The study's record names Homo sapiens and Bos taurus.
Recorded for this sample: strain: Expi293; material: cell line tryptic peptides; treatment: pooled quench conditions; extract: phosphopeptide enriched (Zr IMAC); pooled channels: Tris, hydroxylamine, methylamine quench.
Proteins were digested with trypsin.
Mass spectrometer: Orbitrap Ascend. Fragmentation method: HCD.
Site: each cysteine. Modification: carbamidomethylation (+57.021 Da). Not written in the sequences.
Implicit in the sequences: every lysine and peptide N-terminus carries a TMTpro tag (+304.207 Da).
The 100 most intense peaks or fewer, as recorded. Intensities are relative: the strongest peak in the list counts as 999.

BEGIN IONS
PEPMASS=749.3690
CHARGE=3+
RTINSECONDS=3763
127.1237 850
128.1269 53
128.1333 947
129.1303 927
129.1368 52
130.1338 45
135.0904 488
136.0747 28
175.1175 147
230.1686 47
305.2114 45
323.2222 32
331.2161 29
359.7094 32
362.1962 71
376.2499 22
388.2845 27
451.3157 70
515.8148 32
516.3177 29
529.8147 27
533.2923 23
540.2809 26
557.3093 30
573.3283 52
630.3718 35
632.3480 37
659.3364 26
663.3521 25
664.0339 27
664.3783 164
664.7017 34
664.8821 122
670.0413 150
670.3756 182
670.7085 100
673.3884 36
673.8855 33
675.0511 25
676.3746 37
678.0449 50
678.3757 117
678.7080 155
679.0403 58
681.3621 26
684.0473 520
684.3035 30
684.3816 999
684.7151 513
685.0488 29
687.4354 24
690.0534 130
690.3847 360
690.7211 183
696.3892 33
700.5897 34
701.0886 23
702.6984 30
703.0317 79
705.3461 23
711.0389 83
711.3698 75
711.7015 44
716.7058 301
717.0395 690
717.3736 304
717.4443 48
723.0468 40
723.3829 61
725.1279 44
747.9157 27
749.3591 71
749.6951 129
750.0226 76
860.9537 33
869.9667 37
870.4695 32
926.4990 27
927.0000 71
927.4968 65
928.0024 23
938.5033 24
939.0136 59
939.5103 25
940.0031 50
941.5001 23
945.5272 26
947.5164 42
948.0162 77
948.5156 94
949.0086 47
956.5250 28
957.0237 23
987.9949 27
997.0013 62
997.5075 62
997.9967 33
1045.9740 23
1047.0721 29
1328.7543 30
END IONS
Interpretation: ARGEIGGLSLS[+79.9663]PS[+79.9663]PERR
Confidence in the match: secure
Modifications: phosphorylation on S11 and phosphorylation on S13; Theoretical neutral mass: 2245.0942 Da; Precursor error: -4.0 ppm; From protein: Scavenger receptor class F member 2 (SCARF2, Q96GP6); Protein positions: 641-657; Protein's organism: Homo sapiens; Measured neutral mass: 2245.085 Da; Stretches of unproven order: R2-E4, I5-G7, L10-S13, P14-E15
Fragment assignments: y(1)+ (175.1175), y(2)+ (331.2161), y(4)+ (557.3093), b(1)+ (376.2499), b(4)++ (359.7094), b(7)+ (945.5272), b(8)++ (529.8147), b(9)++ (573.3283), y(4)-NH3+ (540.2809), y(6)-H3PO4+ (723.3829), y(6)-H3PO4++ (362.1962), b(11)-H3PO4++ (664.3783), precursor-H3PO4+++ (716.7058), intact tag (305.2114), reporter (127.1237), reporter (128.1269), reporter (128.1333), reporter (129.1303), reporter (129.1368), reporter (130.1338), b(11)-H3PO4++ iso1 (664.8821), precursor-H3PO4+++ iso1 (717.0395), precursor-H3PO4+++ iso2 (717.3736)